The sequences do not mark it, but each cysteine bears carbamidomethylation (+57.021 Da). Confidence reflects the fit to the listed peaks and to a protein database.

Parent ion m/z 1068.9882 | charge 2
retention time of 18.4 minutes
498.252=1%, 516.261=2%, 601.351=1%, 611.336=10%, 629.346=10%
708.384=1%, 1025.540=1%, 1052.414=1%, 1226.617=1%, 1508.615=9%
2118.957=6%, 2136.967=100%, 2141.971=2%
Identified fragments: 1508.615 is y15, 516.261 is b5, 629.346 is b6 +I, 498.252 is b5-H2O, 611.336 is b6-H2O, 708.384 is b7-H2O, 1226.617 is b13-H2O, 601.351 is a6, 2136.967 is p
Likeliest peptide: VVETSIPTTSASAEDNGESDK [60%] or another sequence or form [40%]
Measured neutral mass: 2135.962 Da

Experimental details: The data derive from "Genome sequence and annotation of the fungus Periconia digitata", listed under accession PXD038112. Sample species: Periconia digitata. Experimental condition: strain: Y3 (CNCM I-4278); material: mycelium. Cleaved with trypsin. Data acquired on timsTOF Pro.